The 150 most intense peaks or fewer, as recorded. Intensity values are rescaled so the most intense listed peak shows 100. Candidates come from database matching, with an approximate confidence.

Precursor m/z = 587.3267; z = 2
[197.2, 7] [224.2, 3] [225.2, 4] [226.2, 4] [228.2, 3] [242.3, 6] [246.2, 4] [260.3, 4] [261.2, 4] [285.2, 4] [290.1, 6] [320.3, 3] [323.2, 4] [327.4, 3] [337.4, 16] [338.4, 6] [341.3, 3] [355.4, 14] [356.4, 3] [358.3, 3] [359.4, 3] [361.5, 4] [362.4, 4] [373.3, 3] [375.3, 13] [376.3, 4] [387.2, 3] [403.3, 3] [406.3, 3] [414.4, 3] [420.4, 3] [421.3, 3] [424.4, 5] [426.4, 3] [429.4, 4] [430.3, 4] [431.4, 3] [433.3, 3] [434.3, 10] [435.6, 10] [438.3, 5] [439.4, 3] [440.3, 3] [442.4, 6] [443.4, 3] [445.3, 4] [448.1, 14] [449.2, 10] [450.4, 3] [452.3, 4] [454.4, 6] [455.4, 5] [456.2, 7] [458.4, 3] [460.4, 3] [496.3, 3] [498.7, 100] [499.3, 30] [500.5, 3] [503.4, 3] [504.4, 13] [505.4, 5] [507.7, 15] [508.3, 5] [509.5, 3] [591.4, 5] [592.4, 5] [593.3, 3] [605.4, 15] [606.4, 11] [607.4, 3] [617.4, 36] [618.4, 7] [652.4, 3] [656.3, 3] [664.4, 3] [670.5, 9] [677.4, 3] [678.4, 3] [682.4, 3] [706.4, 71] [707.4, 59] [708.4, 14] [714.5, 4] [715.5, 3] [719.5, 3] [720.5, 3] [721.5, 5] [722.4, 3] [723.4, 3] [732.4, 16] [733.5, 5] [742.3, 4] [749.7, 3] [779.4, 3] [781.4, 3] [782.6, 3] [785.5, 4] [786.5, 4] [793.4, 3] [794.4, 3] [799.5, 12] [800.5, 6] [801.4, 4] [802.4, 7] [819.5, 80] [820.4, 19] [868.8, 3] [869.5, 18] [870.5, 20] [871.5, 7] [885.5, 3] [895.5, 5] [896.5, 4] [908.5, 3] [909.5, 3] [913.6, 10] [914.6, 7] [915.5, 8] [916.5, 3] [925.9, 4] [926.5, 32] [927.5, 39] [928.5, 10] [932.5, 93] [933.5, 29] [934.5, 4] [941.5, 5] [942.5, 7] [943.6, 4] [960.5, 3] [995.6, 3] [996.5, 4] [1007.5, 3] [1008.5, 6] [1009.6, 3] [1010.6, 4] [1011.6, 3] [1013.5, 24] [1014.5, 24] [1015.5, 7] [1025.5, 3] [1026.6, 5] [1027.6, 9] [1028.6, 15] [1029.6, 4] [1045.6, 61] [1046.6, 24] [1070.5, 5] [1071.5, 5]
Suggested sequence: KLISDLENNK (very strong)
Modified residues: none
Elemental formula: C50H88N14O18
Matched intensity: 40%
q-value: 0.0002
Species: Bdellovibrio bacteriovorus
Peak labels: y8 at 932.5 | y7 at 819.5 | y9 at 1045.6 | y5 at 617.4 | y8 M+1 at 933.5 | y9 M+1 at 1046.6 | y7 M+1 at 820.4 | b3-H2O at 337.4 | y6 at 732.4 | y9-NH3 at 1028.6 | b3 at 355.4 | y4 at 504.4 | y3 at 375.3 | b7 at 799.5 | b8 at 913.6 | b9 at 1027.6 | b6 at 670.5 | y8-NH3 at 915.5 | b8 M+1 at 914.6 | y7-NH3 at 802.4 | y5 M+1 at 618.4 | b2 at 242.3 | b7 M+1 at 800.5 | b4 at 442.4 | y6 M+1 at 733.5 | b4-H2O at 424.4 | b8-H2O at 895.5 | y4 M+1 at 505.4 | y3 M+1 at 376.3 | b2-NH3 at 225.2 | b9-NH3 at 1010.6 | y2 at 261.2 | y9-NH3 M+1 at 1029.6 | b2-H2O at 224.2 | a4 at 414.4 | a3 at 327.4 | b6-H2O at 652.4 | y8-NH3 M+1 at 916.5 | b9-NH3 M+1 at 1011.6 | b3 M+1 at 356.4

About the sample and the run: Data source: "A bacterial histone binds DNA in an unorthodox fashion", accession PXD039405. Experimental condition: organism: Bdellovibrio bacteriovorus; material: cells; extract: sucrose gradient top fraction (soluble cytosolic proteins); method: LTQ Orbitrap Velos, CID, 120 min stepped gradient. Peptides were generated by digestion with trypsin. Acquired with CID fragmentation. Low-resolution MS/MS; allow 0.5 m/z on fragment masses.